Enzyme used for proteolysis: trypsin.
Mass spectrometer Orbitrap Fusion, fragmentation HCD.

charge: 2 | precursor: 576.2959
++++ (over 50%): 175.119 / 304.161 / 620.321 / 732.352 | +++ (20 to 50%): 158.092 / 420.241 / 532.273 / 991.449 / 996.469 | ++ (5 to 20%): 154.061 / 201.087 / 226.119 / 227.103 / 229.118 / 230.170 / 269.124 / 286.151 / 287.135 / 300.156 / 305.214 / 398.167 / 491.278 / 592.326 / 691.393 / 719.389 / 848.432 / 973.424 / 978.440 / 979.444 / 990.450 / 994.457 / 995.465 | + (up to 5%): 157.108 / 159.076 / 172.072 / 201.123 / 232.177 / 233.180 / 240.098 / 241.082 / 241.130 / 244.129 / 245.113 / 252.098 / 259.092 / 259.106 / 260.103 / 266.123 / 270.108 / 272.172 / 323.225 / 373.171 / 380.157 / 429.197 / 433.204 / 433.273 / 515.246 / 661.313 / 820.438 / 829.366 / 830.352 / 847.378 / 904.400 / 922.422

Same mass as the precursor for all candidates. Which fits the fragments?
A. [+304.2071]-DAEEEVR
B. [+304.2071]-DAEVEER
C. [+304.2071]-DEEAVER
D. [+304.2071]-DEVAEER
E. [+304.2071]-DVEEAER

[+304.2071]-DAEVEER (B). Looking at matched b and y ions, we get 7 for A, 11 for B, 5 for C, 7 for D and 5 for E.

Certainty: 99%
Annotation: 175.119 y1, 304.161 y2, 433.204 y3, 532.273 y4, 661.313 y5, 732.352 y6, 420.241 b1, 491.278 b2, 620.321 b3, 719.389 b4, 848.432 b5, 157.108 y1-H2O, 158.092 y1-NH3, 286.151 y2-H2O, 287.135 y2-NH3, 515.246 y4-NH3, 592.326 a3, 691.393 a4, 820.438 a5, 201.087 internal AE, 201.123 internal EV-CO, 229.118 internal EV, 241.082 internal EE-H2O, 259.092 internal EE, 300.156 internal AEV, 429.197 internal AEVE, 305.214 intact tag